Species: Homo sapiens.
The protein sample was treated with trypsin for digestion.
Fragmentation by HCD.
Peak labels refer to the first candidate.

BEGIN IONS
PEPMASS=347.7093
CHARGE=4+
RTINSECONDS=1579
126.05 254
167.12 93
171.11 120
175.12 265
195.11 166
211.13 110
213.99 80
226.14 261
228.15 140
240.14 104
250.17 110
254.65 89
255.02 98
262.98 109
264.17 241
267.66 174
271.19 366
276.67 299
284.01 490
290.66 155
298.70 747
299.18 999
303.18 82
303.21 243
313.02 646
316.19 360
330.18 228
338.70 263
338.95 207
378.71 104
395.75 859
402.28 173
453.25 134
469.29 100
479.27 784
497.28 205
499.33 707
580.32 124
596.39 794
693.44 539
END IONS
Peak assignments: 299.18 b3 | 395.75 y7++ | 596.39 y5 | 479.27 b5-H2O | 298.70 y5++ | 499.33 y4 | 693.44 y6 | 271.19 a3 | 175.12 y1 | 303.21 y2 | 264.17 y7+++ | 497.28 b5 | 402.28 y3 | 195.11 int PP | 290.66 b6-H2O++ | 228.15 b2 | 580.32 b6-H2O | 250.17 y4++ | 240.14 b5-H2O++ | 469.29 a5 | 167.12 y4+++
Proposed sequence: RAAPTTPPPPVKR [99%]
Molecular formula: C62H106N20O16
Precursor error: -1.1 ppm
Share of listed intensity explained: 66%
Cleavages seen: 10 of 12
Source protein: NCK-interacting protein with SH3 domain (NCKIPSD, Q9NZQ3)
Location: 176-188
Taxon: Homo sapiens
Measured neutral mass: 1386.808 Da
Order not fixed by the main ion series: R1-A2, P4-T5